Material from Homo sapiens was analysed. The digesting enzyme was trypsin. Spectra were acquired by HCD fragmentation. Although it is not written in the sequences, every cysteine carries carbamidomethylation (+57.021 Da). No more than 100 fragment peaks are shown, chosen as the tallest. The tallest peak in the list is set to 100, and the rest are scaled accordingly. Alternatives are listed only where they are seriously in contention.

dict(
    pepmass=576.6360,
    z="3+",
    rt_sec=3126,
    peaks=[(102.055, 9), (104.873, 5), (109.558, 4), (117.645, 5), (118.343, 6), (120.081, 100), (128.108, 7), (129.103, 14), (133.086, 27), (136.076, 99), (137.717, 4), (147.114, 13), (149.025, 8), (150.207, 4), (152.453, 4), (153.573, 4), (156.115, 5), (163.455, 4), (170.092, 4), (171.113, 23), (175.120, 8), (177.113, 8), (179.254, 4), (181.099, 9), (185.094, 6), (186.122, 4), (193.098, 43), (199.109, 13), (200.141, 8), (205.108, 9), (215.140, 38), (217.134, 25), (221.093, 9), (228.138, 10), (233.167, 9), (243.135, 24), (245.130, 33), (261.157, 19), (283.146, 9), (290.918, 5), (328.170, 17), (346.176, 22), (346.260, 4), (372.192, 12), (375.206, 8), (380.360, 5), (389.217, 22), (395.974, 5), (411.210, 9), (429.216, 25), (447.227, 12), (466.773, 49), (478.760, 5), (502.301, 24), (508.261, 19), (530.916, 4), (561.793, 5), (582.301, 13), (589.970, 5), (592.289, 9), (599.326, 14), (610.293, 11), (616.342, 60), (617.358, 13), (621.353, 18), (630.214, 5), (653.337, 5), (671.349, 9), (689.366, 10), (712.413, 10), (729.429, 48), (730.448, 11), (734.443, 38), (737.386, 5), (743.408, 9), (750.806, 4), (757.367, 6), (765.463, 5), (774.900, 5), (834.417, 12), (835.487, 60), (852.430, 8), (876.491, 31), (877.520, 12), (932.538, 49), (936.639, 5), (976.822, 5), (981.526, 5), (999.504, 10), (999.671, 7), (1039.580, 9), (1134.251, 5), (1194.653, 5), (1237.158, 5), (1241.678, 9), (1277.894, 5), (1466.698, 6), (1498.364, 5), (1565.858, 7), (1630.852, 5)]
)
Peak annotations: 147.114 = y1; 261.157 = y3; 389.217 = y4; 502.301 = y5; 616.342 = y6; 729.429 = y7; 876.491 = y8; 243.135 = b2; 852.430 = b7; 129.103 = y1-H2O; 372.192 = y4-NH3; 599.326 = y6-NH3; 712.413 = y7-NH3; 671.349 = b6-H2O; 834.417 = b7-H2O; 215.140 = a2; 328.170 = internal PFT-H2O; 346.176 = internal PFT; 375.206 = internal FLN; 447.227 = internal PFTT; 610.293 = internal PFTTY; 102.055 = immonium E; 120.081 = immonium F; 136.076 = immonium Y
Putative peptide: IEPFTTYFLNLQGGK (99%)
Mods: none
Elemental formula: C82H122N18O23
Precursor mass error: -4.0 ppm
Matched intensity: 43%
Cleavages seen: 8 of 14
Observed mass: 1726.886 Da